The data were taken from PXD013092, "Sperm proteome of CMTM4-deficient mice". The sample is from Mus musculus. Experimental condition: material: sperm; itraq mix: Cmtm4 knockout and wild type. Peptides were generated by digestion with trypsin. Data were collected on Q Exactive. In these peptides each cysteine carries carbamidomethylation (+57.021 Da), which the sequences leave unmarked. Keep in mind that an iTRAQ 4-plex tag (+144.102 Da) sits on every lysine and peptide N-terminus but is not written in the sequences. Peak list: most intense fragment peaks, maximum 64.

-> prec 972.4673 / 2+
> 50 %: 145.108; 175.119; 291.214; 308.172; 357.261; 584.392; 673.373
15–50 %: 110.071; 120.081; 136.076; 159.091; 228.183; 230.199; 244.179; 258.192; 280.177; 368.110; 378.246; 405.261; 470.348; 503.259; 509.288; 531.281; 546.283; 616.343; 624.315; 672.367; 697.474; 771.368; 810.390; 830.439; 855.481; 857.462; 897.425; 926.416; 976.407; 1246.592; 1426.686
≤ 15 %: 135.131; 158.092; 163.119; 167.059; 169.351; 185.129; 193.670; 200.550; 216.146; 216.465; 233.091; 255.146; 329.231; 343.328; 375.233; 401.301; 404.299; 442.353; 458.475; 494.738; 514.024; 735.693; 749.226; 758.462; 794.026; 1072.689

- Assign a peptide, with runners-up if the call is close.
  1) YYWGGLYSWDMSK: very high

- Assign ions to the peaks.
  136.076 is Imm-Y, 145.108 is tag ion, 159.091 is Imm-W, 280.177 is a1, 291.214 is y1, 308.172 is b1, 378.246 is y2, 509.288 is y3, 624.315 is y4, 771.368 is b5, 810.390 is y5, 897.425 is y6

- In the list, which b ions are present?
  b1 and b5.